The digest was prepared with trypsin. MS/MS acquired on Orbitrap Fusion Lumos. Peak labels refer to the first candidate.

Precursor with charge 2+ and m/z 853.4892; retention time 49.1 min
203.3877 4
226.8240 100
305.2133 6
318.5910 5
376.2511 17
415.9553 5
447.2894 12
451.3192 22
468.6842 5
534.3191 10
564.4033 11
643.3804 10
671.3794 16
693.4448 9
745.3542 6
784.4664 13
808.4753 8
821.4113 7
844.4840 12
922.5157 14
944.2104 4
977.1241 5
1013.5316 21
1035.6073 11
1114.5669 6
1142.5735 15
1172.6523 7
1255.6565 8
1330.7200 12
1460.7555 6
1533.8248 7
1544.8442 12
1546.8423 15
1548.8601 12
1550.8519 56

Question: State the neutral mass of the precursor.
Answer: 1704.964 Da, which is the difference m/z − 1.00728 multiplied by 2.

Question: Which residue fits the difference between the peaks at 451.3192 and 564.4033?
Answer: Here the gap is 113.0841, a match for leucine or isoleucine (L/I) with its residue mass of 113.0841.

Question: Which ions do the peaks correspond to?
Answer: y1 +K[+304.2071] (451.32), y2 +L (564.40), y3 +E (693.44), y4 +D (808.48), y5 +N (922.52), y6 +L (1035.61), y7 +H (1172.65), y9 +AS (1330.72), b1 +[+304.2071]-A (376.25), b2 +A (447.29), b3 +S (534.32), b4 +H (671.38), b5 +L (784.47), b7 +ND (1013.53), b8 +E (1142.57), b9 +L (1255.66), a4 (643.38), parent-H2O++ (844.48), intact tag (305.21)

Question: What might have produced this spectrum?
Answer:
* [+304.2071]-AASHLNDELK[+304.2071] | 99%

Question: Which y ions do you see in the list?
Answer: y1, y2, y3, y4, y5, y6, y7 and y9.

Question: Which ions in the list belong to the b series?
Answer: b1, b2, b3, b4, b5, b7, b8 and b9.